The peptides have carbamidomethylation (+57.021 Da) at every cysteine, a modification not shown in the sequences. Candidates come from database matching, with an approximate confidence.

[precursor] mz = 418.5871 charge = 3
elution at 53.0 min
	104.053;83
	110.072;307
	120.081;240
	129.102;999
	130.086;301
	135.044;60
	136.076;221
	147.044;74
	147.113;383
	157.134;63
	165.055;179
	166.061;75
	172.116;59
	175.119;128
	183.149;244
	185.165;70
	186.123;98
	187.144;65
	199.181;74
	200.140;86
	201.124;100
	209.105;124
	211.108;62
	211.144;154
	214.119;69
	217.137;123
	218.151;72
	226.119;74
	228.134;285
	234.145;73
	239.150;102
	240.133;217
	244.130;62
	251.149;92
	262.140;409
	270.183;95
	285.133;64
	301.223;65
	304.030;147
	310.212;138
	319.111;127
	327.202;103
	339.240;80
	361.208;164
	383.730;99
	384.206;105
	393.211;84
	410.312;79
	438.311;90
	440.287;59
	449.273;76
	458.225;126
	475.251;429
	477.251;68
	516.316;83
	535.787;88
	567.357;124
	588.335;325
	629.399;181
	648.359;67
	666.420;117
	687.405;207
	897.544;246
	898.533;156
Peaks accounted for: {"y(1)-H2O": 129.10, "y(4)": 475.25, "y(2)": 262.14, "y(1)": 147.11, "y(5)": 588.34, "y(1)-NH3": 130.09, "y(8)": 897.54, "y(6)": 687.41, "y(3)": 361.21, "PIV internal": 310.21, "y(4)-NH3": 458.23, "b(6)": 666.42, "VIN internal": 327.20, "a(2)": 201.12, "KPIV internal": 438.31, "KPI internal": 339.24, "y(8)++": 449.27, "y(2)-H2O": 244.13, "b(2)-H2O": 211.11, "IVIN internal": 440.29}
ID: VQ(+0.98)KPIVINVDK 0.50
Neutral mass: 1252.739 Da

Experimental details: The sample under study is from Helicobacter cinaedi CCUG 18818 = ATCC BAA-847. The sample: strain: ATCC BAA-847. Peptides were generated by digestion with trypsin. The mass spectrometer used for acquisition was Q Exactive HF.